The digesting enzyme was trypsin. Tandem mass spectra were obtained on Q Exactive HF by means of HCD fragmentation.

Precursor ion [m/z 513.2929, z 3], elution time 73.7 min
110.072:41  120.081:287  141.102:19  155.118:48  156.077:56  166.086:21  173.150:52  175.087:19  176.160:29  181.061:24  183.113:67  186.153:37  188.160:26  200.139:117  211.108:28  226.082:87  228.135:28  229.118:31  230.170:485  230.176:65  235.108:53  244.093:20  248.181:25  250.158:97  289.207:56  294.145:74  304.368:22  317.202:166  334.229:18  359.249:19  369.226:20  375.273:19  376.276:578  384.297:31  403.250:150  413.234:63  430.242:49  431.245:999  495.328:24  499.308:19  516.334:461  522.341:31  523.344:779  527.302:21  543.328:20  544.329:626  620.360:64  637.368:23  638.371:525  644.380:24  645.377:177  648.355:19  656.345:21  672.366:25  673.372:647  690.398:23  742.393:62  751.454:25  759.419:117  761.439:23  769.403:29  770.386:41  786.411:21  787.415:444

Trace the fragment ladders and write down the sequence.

A neutral mass of 1536.857 Da follows from the precursor at m/z 513.2929 with charge 3+.

The y-ion series, read from the C-terminus, with a start of 19.018 (water plus a proton):
y1 376.276: +357.258 = K(+229.16)
y2 523.344: +147.068 = F
y3 638.371: +115.027 = D
y4 751.454: +113.083 = L/I
What is left from the last y ion to MH+: 786.41 = a gap that this step does not resolve

b ladder, starting at 1.007 for a proton, read from the N-terminus:
b1 317.202: +316.195 = S with the terminal +229.16
b2 431.245: +114.043 = N
b3 544.329: +113.084 = L/I
b4 673.372: +129.043 = E
b5 787.415: +114.043 = N

Peptide: (tmt)-SNLENIDFK(tmt) | calculated mass: 1536.855 Da. Telling L from I takes more than these masses.

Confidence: 99%
Fragment matches:
120.081,Imm-F
200.139,internal NL-28
226.082,internal EN-18
228.135,internal NL
229.118,internal ID
230.170,tag ion
244.093,internal EN
289.207,a1
317.202,b1
359.249,y1-17
376.276,y1
403.250,a2
413.234,b2-18
431.245,b2
516.334,a3
523.344,y2
527.302,b3-17
544.329,b3
620.360,y3-18
638.371,y3
645.377,a4
656.345,b4-17
673.372,b4
751.454,y4
759.419,a5
769.403,b5-18
770.386,b5-17
787.415,b5